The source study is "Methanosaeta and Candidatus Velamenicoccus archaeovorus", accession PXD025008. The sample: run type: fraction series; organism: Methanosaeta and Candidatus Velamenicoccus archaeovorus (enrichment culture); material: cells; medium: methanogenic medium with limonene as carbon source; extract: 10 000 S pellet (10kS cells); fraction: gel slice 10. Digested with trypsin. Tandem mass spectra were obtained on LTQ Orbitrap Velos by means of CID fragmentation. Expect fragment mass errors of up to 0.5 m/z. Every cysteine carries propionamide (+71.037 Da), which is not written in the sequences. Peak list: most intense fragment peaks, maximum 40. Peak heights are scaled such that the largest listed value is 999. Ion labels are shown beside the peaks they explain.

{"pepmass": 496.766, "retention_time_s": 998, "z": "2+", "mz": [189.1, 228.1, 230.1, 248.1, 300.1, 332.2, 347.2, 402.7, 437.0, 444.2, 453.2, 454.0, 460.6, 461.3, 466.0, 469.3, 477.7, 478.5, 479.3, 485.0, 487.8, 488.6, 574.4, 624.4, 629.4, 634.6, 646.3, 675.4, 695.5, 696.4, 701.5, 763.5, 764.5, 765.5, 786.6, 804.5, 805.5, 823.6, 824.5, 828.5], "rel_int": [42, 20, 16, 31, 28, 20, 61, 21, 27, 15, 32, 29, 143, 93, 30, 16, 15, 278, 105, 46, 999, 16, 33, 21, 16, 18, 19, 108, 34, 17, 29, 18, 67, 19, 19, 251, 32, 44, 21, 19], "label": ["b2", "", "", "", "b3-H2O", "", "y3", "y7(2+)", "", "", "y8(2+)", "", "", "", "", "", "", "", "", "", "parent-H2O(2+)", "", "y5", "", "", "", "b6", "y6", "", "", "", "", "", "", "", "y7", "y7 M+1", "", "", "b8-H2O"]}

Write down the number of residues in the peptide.
Residues: 9.

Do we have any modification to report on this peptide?
Negative.

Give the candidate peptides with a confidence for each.
STETNITVK (confidence 0.99)

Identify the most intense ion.
m/z 487.8 is assigned as parent-H2O(2+), that is, the whole peptide after loss of water.

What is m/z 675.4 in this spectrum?
m/z 675.4: y6, the last 6 residues (TNITVK), charge 1+.